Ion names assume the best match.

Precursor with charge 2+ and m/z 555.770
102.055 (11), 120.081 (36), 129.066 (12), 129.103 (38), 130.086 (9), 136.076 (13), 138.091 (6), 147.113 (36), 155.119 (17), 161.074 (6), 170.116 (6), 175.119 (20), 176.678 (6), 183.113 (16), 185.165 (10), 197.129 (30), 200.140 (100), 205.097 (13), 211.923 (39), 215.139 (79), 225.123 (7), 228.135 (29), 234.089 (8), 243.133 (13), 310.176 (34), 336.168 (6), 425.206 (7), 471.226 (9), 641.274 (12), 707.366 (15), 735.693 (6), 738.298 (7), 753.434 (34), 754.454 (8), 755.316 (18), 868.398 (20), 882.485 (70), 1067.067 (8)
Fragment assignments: y1 +K 147.113, y2 +Y 310.176, y3 +D 425.206, y5 +SE 641.274, y6 +N 755.316, y7 +L 868.398, b2 +EI 243.133, y1-H2O 129.103, y1-NH3 130.086, y6-NH3 738.298, b2-H2O 225.123, a1 102.055, a2 215.139, immonium Y 136.076
Assignment: EILNSEDYK
Estimated confidence: confident
Competing matches: n/a
Modifications: none
Explained intensity: 37%
Bonds covered: 6 of 8
Source protein: Uncharacterized protein YvgK (yvgK, O32207)
Organism: Bacillus subtilis
Observed mass: 1109.525 Da
Order not fixed by the main ion series: E1-I2, S5-E6

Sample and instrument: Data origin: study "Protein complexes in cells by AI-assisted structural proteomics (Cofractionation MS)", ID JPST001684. In terms of species, the sample is from Bacillus subtilis subsp. subtilis str. 168. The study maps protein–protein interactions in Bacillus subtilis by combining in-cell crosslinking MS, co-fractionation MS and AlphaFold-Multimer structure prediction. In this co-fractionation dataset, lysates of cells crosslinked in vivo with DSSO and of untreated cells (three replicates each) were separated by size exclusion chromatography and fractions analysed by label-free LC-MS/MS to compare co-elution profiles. The proteins underwent trypsin digestion. MS/MS acquired on Q Exactive.